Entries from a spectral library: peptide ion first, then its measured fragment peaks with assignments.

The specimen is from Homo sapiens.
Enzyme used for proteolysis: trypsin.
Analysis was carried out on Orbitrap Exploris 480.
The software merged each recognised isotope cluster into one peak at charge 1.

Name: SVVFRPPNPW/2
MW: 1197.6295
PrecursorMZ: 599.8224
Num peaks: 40
110.07 28
120.08 68 imm. F
129.10 40
130.07 16
133.06 19
136.08 69
147.11 16
157.13 31
159.10 15
159.11 100 a2
175.12 16
175.30 12
176.06 12
183.15 19
187.11 51 b2
191.12 23
204.13 16
210.02 14
211.15 16
226.70 48
227.17 12
244.09 12
286.18 15 b3
302.15 40 y2
478.28 20
602.31 17
610.30 14 y5
702.34 19
726.36 18
749.36 13
766.40 20 y6
815.34 21
816.33 35
848.39 13
897.50 37 b8
898.51 15
913.47 59 y7
934.48 13
979.40 15
1012.54 94 y8
P(correct): 0.99

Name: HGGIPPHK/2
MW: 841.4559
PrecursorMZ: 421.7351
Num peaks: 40
110.07 100 imm. H
115.09 3
129.07 2
129.10 16 y1-18
130.09 9 y1-17
138.07 4
147.08 3
147.11 14 y1
156.08 5
167.09 2 a2
173.13 6
175.12 6
195.09 12 b2
203.10 2
231.63 12 b5^2+
235.12 2 int. PH
252.11 6 b3
266.16 4 y2-18
284.17 8 y2
332.17 2 int. PPH
337.20 8 a4
350.18 7
365.19 23 b4
380.22 2
381.23 3 y3
447.22 2
460.27 5 y4-18
462.25 8 b5
478.28 28 y4
531.31 5 a6
541.27 2
559.30 20 b6
641.31 6
652.36 2
668.36 10 a7
696.36 17 b7
705.41 22 y7
714.37 19
824.46 12
842.47 74 precursor
P(correct): 0.99

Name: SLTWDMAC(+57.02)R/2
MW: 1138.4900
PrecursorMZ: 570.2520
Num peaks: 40
110.07 11
120.08 45
129.10 11
130.07 7
136.08 13
147.11 6
159.08 4
159.09 15 imm. W
166.09 27
173.13 88 a2
175.12 12 y1
177.10 5
201.12 42 b2
210.03 4
223.11 12
233.16 19
256.17 5
260.14 20 int. TW-28
261.16 6
284.16 4 b3-18
288.13 14 int. TW
302.17 15 b3
335.15 5 y2
403.16 6 int. TWD
406.19 12 y3
419.24 4
442.24 5
461.19 6 y7-18^2+
500.22 10
537.23 40 y4
561.24 11 precursor-18^2+
561.76 5
652.25 100 y5
661.32 4
821.31 8 y6-17
821.37 4
838.33 73 y6
878.39 55
939.38 88 y7
1025.47 16
P(correct): 0.99

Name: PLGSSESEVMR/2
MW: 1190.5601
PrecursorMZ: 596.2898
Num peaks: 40
110.07 5
129.10 7
130.09 3
136.08 8
147.11 9
159.09 3
175.12 3 y1
178.05 10
183.15 20 a2
201.12 3
210.03 8
211.14 7 b2
226.71 4
233.16 3
268.16 3 b3
287.12 4
310.18 11
341.12 3
355.07 4
425.21 3
482.22 3 y9-18^2+
578.28 4
587.78 4 precursor-17^2+
588.31 7
669.32 3
673.36 7
704.34 5
721.34 3
722.36 7
793.85 3
833.38 4
837.37 6 y7
924.41 3 y8
962.43 4
963.43 4 y9-18
981.43 42 y9
1077.44 3
1078.47 3
1094.52 14 y10
1191.58 100
P(correct): 0.99

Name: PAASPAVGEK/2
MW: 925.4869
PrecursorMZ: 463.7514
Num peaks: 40
110.07 20
129.10 49 y1-18
130.09 9 y1-17
136.06 10
136.08 14
141.10 59 a2
143.12 14 int. AV-28
147.11 16 y1
169.10 55 b2
171.11 10 int. AV
207.11 15
234.14 10
240.13 17 b3
301.13 11
327.17 15 b4
333.18 18 y3
342.02 18
359.03 9
360.03 37
371.20 15
430.09 41
432.25 10 y4
446.12 7
466.28 24
534.27 34
545.26 9
600.34 52 y6
626.31 9
639.33 8
647.35 17
674.30 10
687.37 36 y7
692.27 14
718.39 20
719.35 9
745.34 11
755.35 16
758.40 100 y8
829.44 98 y9
926.50 83 precursor
P(correct): 0.99